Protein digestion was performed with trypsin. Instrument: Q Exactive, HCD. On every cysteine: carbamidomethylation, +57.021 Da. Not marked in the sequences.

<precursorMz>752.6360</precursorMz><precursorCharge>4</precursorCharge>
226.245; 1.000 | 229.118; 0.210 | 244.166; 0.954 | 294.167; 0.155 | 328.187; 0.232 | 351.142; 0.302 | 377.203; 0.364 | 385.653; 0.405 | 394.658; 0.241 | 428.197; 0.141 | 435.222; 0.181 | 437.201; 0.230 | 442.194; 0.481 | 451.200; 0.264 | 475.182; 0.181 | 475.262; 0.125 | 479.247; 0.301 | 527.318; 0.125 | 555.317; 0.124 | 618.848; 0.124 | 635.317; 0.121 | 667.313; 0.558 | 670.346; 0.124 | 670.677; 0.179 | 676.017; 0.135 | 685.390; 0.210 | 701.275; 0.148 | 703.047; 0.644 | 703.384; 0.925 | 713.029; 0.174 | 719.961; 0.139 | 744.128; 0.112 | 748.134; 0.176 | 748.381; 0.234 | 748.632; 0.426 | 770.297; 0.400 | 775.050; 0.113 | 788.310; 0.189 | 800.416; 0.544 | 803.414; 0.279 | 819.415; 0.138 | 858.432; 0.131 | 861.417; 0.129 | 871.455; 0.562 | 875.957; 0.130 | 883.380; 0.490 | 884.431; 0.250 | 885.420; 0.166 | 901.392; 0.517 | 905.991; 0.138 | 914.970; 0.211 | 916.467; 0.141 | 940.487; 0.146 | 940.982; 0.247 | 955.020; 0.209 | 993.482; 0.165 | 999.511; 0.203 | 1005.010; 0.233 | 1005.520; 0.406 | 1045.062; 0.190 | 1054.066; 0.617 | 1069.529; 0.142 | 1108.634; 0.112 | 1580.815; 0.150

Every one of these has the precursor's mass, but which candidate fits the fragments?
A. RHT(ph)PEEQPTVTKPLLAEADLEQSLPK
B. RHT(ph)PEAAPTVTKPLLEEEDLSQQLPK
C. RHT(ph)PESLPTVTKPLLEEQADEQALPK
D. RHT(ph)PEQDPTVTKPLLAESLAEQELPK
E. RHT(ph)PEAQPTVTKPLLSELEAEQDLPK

C, RHT(ph)PESLPTVTKPLLEEQADEQALPK. Ion matches (b and y): 6 for A, 6 for B, 23 for C, 6 for D and 10 for E.

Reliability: 0.99
Peaks accounted for: 244.166 y2, 294.167 b2, 351.142 b5^2+, 377.203 b3-H3PO4, 385.653 b6-H2O^2+, 394.658 b6^2+, 442.194 b7-H2O^2+, 451.200 b7^2+, 475.182 b3, 527.318 int. PTVTK, 670.346 b17^3+, 670.677 b17^3+ isotope, 685.390 y6, 701.275 b5, 703.047 y19^3+, 703.384 y19^3+ isotope, 713.029 b18^3+, 748.134 parent-H2O^4+, 748.381 parent-NH3^4+, 748.632 parent-NH3^4+ isotope, 770.297 b6-H2O, 775.050 b20^3+, 788.310 b6, 800.416 y7, 803.414 b7-H3PO4, 871.455 y8, 883.380 b7-H2O, 884.431 b23^3+, 901.392 b7, 940.487 b16^2+, 940.982 b16^2+ isotope, 955.020 y17^2+, 999.511 y9, 1005.010 b17^2+, 1005.520 b17^2+ isotope, 1045.062 y19-H2O^2+, 1054.066 y19^2+, 1580.815 y14